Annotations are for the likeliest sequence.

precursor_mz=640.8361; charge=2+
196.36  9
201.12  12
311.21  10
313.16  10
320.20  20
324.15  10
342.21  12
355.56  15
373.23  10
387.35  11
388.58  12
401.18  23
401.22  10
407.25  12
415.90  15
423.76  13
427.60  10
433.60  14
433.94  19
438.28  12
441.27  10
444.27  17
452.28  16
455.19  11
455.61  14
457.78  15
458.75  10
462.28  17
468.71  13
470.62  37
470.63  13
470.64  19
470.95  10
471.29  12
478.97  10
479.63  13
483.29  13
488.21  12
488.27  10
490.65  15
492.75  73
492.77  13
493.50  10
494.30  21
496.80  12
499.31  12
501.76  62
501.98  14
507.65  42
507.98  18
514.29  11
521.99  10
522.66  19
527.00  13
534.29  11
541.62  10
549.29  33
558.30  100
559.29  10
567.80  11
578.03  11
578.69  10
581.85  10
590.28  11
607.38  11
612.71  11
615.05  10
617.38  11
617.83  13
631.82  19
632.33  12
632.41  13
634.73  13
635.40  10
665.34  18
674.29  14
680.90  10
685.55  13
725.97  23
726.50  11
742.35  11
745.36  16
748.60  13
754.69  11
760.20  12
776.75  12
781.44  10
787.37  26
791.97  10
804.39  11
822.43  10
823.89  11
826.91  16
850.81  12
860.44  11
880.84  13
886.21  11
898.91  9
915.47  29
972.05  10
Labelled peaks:
y4: 494.30
y5: 607.38
b3: 401.18
b4: 488.21
b5: 674.29
b6: 787.37
b7: 915.47
b8^2: 501.76
b9^2: 558.30
b8-H2O^2: 492.75
b9-H2O^2: 549.29
parent-H2O^2: 631.82
Call: REDSWLKSLF, probability 99%
Modifications: none
Formula: C59H89N15O17
Theoretical neutral mass: 1279.6561 Da
Precursor mass error: +1.2 ppm
Protein's organism: Mus musculus
Measured neutral mass: 1279.658 Da

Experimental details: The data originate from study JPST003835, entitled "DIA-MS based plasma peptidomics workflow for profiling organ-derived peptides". Sample source (organism): Mus musculus. Recorded for this sample: material: cerebellum; extract: endogenous peptide extract. No protease digestion was performed before the peptides were measured. Spectra from timsTOF HT.